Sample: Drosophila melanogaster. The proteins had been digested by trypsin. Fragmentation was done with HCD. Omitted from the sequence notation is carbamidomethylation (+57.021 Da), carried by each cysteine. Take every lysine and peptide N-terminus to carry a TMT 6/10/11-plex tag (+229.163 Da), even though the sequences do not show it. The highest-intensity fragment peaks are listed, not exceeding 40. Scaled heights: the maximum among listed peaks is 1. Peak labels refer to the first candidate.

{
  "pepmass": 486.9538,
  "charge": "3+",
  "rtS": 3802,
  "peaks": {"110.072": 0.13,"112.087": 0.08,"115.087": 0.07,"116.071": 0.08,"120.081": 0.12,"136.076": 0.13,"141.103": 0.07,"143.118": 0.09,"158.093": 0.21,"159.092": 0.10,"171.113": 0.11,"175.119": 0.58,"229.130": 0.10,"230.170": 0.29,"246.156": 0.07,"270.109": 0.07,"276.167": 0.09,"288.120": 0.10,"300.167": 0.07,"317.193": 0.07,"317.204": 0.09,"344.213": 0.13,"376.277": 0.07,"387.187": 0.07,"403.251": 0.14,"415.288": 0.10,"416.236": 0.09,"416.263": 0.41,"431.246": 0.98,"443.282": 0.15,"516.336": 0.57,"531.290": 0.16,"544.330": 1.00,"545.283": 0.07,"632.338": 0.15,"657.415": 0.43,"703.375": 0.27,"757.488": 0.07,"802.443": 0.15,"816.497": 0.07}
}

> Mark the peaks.
175.119	y1
246.156	y2
317.193	y3
416.263	y4
531.290	y5
632.338	y6
703.375	y7
802.443	y8
317.204	b1
431.246	b2
544.330	b3
657.415	b4
158.093	y1-NH3
229.130	y2-NH3
300.167	y3-NH3
403.251	a2
516.336	a3
143.118	internal-VA-CO
171.113	internal-VA
270.109	internal-ATD-H2O
288.120	internal-ATD
387.187	internal-VATD
112.087	immonium R-NH3
230.170	whole tag

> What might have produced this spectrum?
SNILVATDVAAR, 99%

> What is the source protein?
ATP-dependent RNA helicase p62 (Rm62, P19109), residues 581 to 592; it is shared, with other genes numbering 1.